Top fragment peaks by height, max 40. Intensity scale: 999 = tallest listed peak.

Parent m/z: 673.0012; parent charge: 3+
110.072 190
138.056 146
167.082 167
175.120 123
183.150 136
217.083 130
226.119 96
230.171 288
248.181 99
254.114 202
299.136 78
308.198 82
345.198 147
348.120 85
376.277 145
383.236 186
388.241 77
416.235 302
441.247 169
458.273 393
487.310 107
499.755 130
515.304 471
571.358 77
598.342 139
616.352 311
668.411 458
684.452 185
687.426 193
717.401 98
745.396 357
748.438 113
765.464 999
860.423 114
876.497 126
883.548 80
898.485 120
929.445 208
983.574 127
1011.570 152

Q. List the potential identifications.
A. [TMT6plex]-DAVTEDS[Phospho]PQPPLPSVR - 0.99

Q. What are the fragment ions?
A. 175.120 is y1; 226.119 is internal PQ; 230.171 is cleaved tag; 308.198 is internal PPL; 345.198 is b1; 383.236 is y7(2+); 388.241 is a2; 416.235 is b2; 441.247 is y4-17; 458.273 is y4; 487.310 is a3; 515.304 is b3; 571.358 is y5; 598.342 is b4-18; 616.352 is b4; 668.411 is y6; 717.401 is a5; 745.396 is b5; 748.438 is y7-17; 765.464 is y7; 860.423 is b6; 876.497 is y8-17; 929.445 is b7-98

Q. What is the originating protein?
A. TP53-binding protein 1 (Tp53bp1, P70399), residues 816 to 831.